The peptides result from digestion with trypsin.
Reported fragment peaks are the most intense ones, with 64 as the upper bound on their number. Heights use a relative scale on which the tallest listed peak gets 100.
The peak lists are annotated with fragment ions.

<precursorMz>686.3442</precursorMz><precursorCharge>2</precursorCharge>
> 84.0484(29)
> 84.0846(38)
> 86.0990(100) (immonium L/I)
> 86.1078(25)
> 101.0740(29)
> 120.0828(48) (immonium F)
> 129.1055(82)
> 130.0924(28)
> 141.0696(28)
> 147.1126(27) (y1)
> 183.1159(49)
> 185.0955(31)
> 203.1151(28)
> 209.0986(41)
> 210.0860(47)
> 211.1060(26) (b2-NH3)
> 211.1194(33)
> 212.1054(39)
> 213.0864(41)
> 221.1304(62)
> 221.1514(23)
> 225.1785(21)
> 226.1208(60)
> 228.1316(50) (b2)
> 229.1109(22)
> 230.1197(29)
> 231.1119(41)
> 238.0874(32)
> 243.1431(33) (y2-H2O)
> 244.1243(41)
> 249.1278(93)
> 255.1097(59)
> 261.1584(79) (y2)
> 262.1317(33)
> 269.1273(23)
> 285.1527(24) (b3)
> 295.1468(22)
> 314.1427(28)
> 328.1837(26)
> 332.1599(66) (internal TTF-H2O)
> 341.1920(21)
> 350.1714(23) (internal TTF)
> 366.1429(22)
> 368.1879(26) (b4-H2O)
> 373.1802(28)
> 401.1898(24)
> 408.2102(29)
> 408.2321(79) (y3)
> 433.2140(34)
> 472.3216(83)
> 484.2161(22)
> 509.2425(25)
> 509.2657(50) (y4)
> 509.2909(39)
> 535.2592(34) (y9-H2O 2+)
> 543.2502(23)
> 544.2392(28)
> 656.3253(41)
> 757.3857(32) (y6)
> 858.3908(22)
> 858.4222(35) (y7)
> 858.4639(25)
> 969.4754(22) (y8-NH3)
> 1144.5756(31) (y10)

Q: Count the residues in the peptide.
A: It has 12 residues.

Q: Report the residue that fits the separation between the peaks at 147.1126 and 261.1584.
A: Subtraction gives 114.0458, which matches the residue mass of asparagine (N) (114.0429).

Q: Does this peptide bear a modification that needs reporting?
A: Nope.

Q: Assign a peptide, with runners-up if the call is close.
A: INGTQTTFTFNK
Confidence: 0.99